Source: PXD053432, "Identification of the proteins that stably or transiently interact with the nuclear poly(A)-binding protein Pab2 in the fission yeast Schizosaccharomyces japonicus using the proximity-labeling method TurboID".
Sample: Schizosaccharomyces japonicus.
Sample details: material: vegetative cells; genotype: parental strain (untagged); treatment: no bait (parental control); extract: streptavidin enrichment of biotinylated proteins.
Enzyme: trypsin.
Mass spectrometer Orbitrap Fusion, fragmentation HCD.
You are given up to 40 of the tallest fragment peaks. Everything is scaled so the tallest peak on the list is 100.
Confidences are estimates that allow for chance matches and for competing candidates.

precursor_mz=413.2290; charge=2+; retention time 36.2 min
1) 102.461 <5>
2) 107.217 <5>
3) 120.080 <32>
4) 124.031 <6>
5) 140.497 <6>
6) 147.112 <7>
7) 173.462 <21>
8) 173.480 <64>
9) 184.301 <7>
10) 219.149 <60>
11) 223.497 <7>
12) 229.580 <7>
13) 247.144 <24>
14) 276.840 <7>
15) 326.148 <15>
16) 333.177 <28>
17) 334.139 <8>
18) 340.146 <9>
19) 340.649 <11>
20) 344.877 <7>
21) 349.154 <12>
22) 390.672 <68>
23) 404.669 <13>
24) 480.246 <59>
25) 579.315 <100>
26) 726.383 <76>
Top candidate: VFVFGEK
Confidence: 99%
Elemental formula: C41H60N8O10
Theoretical neutral mass: 824.4432 Da
Share of listed intensity explained: 59%
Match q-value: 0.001
From protein: 4-nitrophenylphosphatase (pho2, B6K3C4)
Precursor neutral mass: 824.443 Da
What each peak is:
1) 102.461 <5> <unknown>
2) 107.217 <5> <unknown>
3) 120.080 <32> <immonium F>
4) 124.031 <6> <unknown>
5) 140.497 <6> <unknown>
6) 147.112 <7> <y1>
7) 173.462 <21> <unknown>
8) 173.480 <64> <unknown>
9) 184.301 <7> <unknown>
10) 219.149 <60> <a2>
11) 223.497 <7> <unknown>
12) 229.580 <7> <unknown>
13) 247.144 <24> <b2>
14) 276.840 <7> <unknown>
15) 326.148 <15> <unknown>
16) 333.177 <28> <y3>
17) 334.139 <8> <internal FGE>
18) 340.146 <9> <unknown>
19) 340.649 <11> <unknown>
20) 344.877 <7> <unknown>
21) 349.154 <12> <unknown>
22) 390.672 <68> <unknown>
23) 404.669 <13> <unknown>
24) 480.246 <59> <y4>
25) 579.315 <100> <y5>
26) 726.383 <76> <y6>